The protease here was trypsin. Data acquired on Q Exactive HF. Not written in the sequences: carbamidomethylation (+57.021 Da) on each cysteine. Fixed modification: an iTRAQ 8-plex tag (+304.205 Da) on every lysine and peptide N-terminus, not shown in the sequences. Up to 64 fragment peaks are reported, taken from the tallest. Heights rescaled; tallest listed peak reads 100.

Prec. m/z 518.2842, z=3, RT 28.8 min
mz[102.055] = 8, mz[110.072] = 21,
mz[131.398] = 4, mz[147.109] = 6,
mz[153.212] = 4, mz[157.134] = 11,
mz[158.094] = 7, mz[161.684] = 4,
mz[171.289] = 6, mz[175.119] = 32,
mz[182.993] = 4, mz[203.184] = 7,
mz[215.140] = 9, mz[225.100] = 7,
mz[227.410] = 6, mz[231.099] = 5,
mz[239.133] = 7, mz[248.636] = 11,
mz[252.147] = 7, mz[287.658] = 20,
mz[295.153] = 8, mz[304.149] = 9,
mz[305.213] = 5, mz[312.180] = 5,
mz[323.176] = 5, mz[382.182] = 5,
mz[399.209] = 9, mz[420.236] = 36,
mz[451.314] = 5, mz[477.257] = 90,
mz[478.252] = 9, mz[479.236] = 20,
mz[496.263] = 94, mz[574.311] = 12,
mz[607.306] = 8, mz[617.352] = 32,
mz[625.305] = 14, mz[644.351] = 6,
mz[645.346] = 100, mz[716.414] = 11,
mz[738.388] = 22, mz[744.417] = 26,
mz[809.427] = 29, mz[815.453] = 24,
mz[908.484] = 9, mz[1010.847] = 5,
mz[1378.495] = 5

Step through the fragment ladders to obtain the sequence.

With m/z 518.2842 and charge 3+, the precursor has a neutral mass of 1551.831 Da.

Reading from the C-terminal end, the y series starts at water plus a proton (19.018):
y1 175.119: +156.101 = R
y2 312.180: +137.061 = H
y3 399.209: +87.029 = S
y4 496.263: +97.054 = P
y5 625.305: +129.042 = E
y6 738.388: +113.083 = L/I
y7 809.427: +71.039 = A
y8 908.484: +99.057 = V
Last y ion to whole peptide (MH+): 644.35 = unidentified residues

From the N-terminus, the b series, with one proton (1.007) as its origin:
b1 420.236: +419.229 = D with the terminal +304.21
b2 477.257: +57.021 = G
b3 574.311: +97.054 = P
b4 645.346: +71.035 = A
b5 744.417: +99.071 = V
b6 815.453: +71.036 = A

The sequence assigned to this spectrum is DGPAVALEPSHR, and its computed mass is 1551.831 Da. These steps cannot tell L from I.

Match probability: 0.99
Assignments: b4 645.346, y4 496.263, b2 477.257, b1 420.236, y1 175.119, a4 617.352, y7 809.427, b5 744.417, b6 815.453, y6 738.388, immonium H 110.072, y4-NH3 479.236, y5 625.305, b3 574.311, y4^2 248.636, y5-H2O^2 304.149, y4-H2O 478.252, y8 908.484, y3 399.209, immonium E 102.055, y2-NH3 295.153, y1-NH3 158.094, int SH 225.100, y3-NH3 382.182, whole tag 305.213, y2 312.180